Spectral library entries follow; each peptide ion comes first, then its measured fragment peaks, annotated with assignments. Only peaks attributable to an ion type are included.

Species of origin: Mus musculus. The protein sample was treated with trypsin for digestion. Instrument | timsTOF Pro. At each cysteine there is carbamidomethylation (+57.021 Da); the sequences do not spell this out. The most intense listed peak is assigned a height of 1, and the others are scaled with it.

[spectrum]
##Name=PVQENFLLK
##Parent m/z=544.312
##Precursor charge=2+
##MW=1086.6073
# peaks
(260.197 0.03) "y_2", (325.186 0.06) "b_3", (372.152 0.05) "internal QEN",
(373.281 0.06) "y_3", (375.201 0.03) "internal NFL", (391.161 0.07) "internal ENF",
(454.228 0.08) "b_4", (471.221 0.04) "internal VQEN", (519.219 0.12) "internal QENF",
(520.350 0.07) "y_4", (551.246 0.05) "b_5-NH3", (568.272 0.17) "b_5",
(634.391 0.17) "y_5", (687.345 0.08) "a_6", (698.314 0.11) "b_6-NH3",
(715.339 0.28) "b_6", (763.433 0.33) "y_6", (800.429 0.05) "a_7",
(811.399 0.05) "b_7-NH3", (828.421 0.13) "b_7", (873.480 0.11) "y_7-H2O",
(874.467 0.33) "y_7-NH3", (891.492 1.00) "y_7", (973.534 0.04) "y_8-NH3",
(990.561 0.51) "y_8", (1087.611 0.54) "precursor"
Certainty: 0.99